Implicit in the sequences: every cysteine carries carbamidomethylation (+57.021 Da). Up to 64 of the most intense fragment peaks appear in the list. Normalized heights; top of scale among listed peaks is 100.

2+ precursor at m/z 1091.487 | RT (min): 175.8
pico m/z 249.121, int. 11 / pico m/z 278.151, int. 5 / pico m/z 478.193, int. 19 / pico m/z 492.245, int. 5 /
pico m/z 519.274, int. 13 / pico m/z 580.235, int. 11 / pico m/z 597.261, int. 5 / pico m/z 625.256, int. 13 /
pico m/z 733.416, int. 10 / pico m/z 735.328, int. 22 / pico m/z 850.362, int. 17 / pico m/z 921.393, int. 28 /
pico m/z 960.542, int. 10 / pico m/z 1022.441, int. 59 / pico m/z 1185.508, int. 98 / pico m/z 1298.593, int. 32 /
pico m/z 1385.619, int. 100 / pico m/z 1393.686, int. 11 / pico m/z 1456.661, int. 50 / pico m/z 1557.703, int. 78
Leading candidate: FTDNFTASLYTADNEDVMK
Probability correct: 0.99
Modifications: none
Explained intensity: 91%
Cleavages seen: 13 of 18
Protein: Outer-membrane porin D (oprQ, Q88R66)
Location: 211-229
Taxon: Pseudomonas putida
Explained peaks:
- 249.121: b2
- 278.151: y2
- 478.193: b4
- 492.245: y4
- 597.261: a5
- 625.256: b5
- 735.328: y6
- 850.362: y7
- 921.393: y8
- 1022.441: y9
- 1185.508: y10
- 1298.593: y11
- 1385.619: y12
- 1456.661: y13
- 1557.703: y14

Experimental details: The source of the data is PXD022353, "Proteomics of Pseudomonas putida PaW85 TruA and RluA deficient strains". Organism of origin: Pseudomonas putida KT2440. Conditions of this sample: strain: PaW85 (KT2440 isogenic); material: whole cells; genotype: rluA deletion; medium: M9 glucose + casamino acids; time: mid-log phase. The peptides result from digestion with trypsin. Acquired on LTQ Orbitrap XL.